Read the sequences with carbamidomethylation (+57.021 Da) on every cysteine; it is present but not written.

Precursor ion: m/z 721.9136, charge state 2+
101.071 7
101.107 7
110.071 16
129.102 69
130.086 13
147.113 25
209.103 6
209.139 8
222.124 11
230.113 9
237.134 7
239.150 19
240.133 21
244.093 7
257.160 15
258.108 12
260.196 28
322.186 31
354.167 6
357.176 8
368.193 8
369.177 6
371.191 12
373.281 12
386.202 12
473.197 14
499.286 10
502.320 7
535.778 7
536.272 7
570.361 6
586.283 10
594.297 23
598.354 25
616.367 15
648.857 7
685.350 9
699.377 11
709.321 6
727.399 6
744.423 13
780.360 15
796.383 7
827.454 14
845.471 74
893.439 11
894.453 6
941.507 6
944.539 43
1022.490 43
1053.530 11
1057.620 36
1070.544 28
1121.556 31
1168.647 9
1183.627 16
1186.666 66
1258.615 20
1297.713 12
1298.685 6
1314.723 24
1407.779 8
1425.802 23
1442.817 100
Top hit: KQELVTQNELLK, probability 99%
Modified residues: none
Cleavages seen: 11 of 11
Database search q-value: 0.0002
Neutral mass: 1441.813 Da
Peak identities:
- 1442.817: parent
- 845.471: y7
- 129.102: y1-H2O
- 1186.666: y10
- 944.539: y8
- 1057.620: y9
- 260.196: y2
- 1070.544: b9
- 598.354: b5
- 147.113: y1
- 1314.723: y11
- 240.133: b2-NH3
- 239.150: b2-H2O
- 1183.627: b10
- 616.367: y5
- 257.160: b2
- 827.454: b7
- 473.197: internal-TQNE
- 130.086: y1-NH3
- 744.423: y6
- 258.108: internal-QE
- 373.281: y3
- 386.202: b3
- 371.191: internal-QEL
- 499.286: b4
- 1168.647: y10-H2O
- 230.113: internal-TQ
- 368.193: b3-H2O
- 357.176: internal-NEL
- 535.778: b9 2+
- 244.093: internal-NE
- 648.857: b11 2+
- 101.071: immonium Q
- 502.320: y4
- 101.107: a1
- 369.177: b3-NH3
- 570.361: a5
- 941.507: b8
- 727.399: y6-NH3

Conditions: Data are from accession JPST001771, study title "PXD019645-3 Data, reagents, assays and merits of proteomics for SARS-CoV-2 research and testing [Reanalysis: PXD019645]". Sample conditions: material: cells. The proteins had been digested by trypsin. Run on Orbitrap Fusion Lumos.